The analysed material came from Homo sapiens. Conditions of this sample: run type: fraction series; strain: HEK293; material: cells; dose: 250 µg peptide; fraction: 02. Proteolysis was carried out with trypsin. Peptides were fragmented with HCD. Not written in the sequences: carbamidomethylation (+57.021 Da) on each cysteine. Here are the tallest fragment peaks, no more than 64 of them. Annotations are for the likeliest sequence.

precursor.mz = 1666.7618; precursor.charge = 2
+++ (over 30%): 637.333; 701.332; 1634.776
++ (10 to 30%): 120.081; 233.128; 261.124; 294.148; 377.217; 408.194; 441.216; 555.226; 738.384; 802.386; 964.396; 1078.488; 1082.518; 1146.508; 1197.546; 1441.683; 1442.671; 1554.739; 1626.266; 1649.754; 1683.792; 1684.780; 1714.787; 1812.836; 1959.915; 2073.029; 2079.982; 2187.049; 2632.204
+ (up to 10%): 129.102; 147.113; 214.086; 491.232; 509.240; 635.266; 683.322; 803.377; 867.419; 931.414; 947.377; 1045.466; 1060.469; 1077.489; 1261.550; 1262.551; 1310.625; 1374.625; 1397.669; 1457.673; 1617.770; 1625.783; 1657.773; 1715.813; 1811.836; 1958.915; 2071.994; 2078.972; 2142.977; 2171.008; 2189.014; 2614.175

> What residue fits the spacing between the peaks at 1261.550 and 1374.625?
Here the gap is 113.075, a match for leucine or isoleucine (L/I) with its residue mass of 113.084.

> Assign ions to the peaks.
120.081 Imm-F, 129.102 y1-H2O, 147.113 y1, 233.128 internal-PY-CO, 261.124 internal-PY, 294.148 y2, 377.217 y3-CH4SO, 408.194 internal-PYF, 441.216 y3, 509.240 internal-TPYF, 555.226 internal-PYFM[+15.9949], 635.266 b6, 637.333 y5-CH4SO, 701.332 y5, 738.384 y6-CH4SO, 802.386 y6, 867.419 y7-CH4SO, 931.414 y7, 947.377 b9-NH3, 964.396 b9, 1045.466 y8, 1060.469 b10-NH3, 1077.489 b10, 1082.518 y9-CH4SO, 1146.508 y9, 1197.546 y10-CH4SO, 1261.550 y10, 1262.551 y10 isotope, 1310.625 y11-CH4SO, 1374.625 y11, 1441.683 b13, 1554.739 b14, 1634.776 precursor-CH4SO^2+, 1649.754 y13, 1657.773 precursor-H2O^2+, 1683.792 b15, 1714.787 y14-CH4SO, 1811.836 b16, 1812.836 b16 isotope, 1958.915 b17, 1959.915 b17 isotope, 2071.994 b18, 2078.972 y17-CH4SO, 2079.982 y17-CH4SO isotope, 2142.977 y17, 2187.049 b19, 2614.175 b23-H2O, 2632.204 b23

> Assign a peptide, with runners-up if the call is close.
ASFEEASNQLINHIEQFLDTNETPYFM[+15.9949]K, 0.99

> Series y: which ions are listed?
y1, y2, y3, y5, y6, y7, y8, y9, y10, y11, y13 and y17.

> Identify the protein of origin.
X-ray repair cross-complementing protein 5 (XRCC5, P13010), residues 607 to 634.

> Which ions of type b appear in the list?
b6, b9, b10, b13, b14, b15, b16, b17, b18, b19 and b23.

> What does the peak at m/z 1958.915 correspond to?
The peak at m/z 1958.915 is assigned to b17, which represents the first 17 residues (ASFEEASNQLINHIEQF), charge 1+.